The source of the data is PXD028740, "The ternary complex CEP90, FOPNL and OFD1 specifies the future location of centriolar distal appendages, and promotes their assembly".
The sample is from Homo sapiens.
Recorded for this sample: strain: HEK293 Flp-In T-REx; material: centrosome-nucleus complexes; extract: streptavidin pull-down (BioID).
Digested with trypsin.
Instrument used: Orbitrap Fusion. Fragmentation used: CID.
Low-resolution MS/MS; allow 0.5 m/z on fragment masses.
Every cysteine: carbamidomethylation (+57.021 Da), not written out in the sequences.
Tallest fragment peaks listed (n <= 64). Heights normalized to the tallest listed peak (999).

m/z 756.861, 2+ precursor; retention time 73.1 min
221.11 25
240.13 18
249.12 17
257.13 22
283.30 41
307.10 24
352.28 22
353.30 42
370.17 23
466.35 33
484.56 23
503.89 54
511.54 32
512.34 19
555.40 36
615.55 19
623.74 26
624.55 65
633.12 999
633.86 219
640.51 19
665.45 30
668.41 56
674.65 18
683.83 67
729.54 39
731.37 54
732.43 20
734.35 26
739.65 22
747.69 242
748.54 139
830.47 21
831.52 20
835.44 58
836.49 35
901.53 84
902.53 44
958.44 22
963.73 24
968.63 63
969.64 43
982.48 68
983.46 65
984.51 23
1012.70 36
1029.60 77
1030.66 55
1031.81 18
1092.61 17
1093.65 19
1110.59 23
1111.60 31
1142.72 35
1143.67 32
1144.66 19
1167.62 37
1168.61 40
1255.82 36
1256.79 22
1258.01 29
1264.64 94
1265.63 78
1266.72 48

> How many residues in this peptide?
A total of 13 residues.

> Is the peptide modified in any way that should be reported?
No modifications to list.

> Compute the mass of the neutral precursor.
First m/z − 1.00728, then × 2: 1511.707 Da.

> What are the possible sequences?
FTPGQFTNEALCK
Probability correct: 99%

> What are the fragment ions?
307.10 = y_2 +CK, 734.35 = y_6, 835.44 = y_7 +T, 982.48 = y_8 +F, 1110.59 = y_9 +Q, 1167.62 = y_10 +G, 1264.64 = y_11 +P, 633.12 = y_11 2+, 249.12 = b_2 +FT, 221.11 = a_2, 747.69 = p-H2O 2+, 836.49 = y_7 iso1, 1265.63 = y_11 iso1

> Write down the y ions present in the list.
y2, y6, y7, y8, y9, y10 and y11.